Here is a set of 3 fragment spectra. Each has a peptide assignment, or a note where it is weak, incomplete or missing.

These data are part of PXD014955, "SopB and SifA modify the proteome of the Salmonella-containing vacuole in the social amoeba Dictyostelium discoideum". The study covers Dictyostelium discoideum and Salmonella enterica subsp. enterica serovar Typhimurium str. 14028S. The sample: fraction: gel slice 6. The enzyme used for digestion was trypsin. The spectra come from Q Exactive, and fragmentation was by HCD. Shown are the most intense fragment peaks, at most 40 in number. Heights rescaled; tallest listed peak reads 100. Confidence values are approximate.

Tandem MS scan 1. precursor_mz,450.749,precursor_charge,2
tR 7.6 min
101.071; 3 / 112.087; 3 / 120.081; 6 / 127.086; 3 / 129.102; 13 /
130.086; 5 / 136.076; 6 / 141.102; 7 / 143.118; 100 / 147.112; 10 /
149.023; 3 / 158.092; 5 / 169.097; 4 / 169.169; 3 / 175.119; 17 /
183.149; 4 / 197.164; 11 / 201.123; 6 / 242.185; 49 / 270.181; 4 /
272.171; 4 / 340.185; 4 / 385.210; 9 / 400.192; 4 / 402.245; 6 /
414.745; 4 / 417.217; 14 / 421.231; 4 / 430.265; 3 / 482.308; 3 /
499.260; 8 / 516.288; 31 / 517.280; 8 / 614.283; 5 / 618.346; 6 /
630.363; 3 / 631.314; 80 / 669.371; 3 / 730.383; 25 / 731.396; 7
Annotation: y1 +R = 175.119, y4 +GGQ = 417.217, y5 +V = 516.288, y6 +D = 631.314, y7 +V = 730.383, b2 +[Carbamidomethyl]-IV = 270.181, b3 +D = 385.210, y1-NH3 = 158.092, y4-NH3 = 400.192, y5-NH3 = 499.260, y6-NH3 = 614.283, a1 = 143.118, a2 = 242.185, imm Q = 101.071, imm R-NH3 = 112.087
Candidate peptides:
1. [Carbamidomethyl]-IVDVGGQR (medium, 75%)
2. [Carbamidomethyl]-LVDVGGQR (very low, 15%)

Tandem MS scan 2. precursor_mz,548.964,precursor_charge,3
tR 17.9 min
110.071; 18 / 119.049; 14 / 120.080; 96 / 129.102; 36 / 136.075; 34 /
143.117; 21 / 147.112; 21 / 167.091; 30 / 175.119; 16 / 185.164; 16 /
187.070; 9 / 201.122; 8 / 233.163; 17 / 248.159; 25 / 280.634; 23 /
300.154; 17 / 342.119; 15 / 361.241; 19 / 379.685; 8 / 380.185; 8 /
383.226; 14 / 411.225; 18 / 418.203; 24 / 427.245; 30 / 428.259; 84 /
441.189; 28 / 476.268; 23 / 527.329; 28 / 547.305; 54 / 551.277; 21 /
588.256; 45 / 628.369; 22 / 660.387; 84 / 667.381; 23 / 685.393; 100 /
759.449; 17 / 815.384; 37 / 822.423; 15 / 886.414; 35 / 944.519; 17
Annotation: y1 +K = 147.112, y2 +T = 248.159, y3 +L = 361.241, y4 +D = 476.268, y5 +A = 547.305, y6 +L = 660.387, y7 +V = 759.449, b2 +[Carbamidomethyl]-HM[Oxidation] = 342.119, b3 +V = 441.189, b4 +F = 588.256, b6²⁺ +LG = 379.685, b7 +G = 815.384, b8 +A = 886.414, y1-H2O = 129.102, b8-CH4SO = 822.423, a1 = 167.091, internal-AD = 187.070, internal-LAD = 300.154, imm H = 110.071, imm F = 120.080
Candidate peptides:
1. [Carbamidomethyl]-HM[Oxidation]VFLGGAVLADLTK (low, 60%)
2. H[Carbamidomethyl]M[Oxidation]VFLGGAVLADLTK (very low, 30%)

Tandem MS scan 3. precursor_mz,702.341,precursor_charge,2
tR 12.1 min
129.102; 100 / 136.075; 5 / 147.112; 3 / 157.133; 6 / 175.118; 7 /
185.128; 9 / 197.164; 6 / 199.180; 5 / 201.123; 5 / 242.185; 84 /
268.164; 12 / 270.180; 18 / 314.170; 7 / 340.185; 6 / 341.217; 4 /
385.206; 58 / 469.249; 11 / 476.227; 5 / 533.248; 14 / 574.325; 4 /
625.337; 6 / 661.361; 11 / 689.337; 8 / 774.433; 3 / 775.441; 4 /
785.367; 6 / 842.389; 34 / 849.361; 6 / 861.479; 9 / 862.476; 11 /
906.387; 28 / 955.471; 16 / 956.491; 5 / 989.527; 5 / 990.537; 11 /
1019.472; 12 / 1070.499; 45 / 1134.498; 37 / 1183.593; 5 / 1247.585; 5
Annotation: y1 +R = 175.118, y4 +GPM[Oxidation] = 476.227, y5 +G = 533.248, y7 +GV = 689.337, y8 +C[Carbamidomethyl] = 849.361, y9 +G = 906.387, y10 +I = 1019.472, y11 +D = 1134.498, y12 +I = 1247.585, b2 +[Carbamidomethyl]-VI = 270.180, b3 +D = 385.206, y5-CH4SO = 469.249, y7-CH4SO = 625.337, y8-CH4SO = 785.367, y9-CH4SO = 842.389, y10-CH4SO = 955.471, y11-CH4SO = 1070.499, a1 = 129.102, a2 = 242.185
Candidate peptides:
1. [Carbamidomethyl]-VIDIGC[Carbamidomethyl]GVGGPM[Oxidation]R (medium, 80%)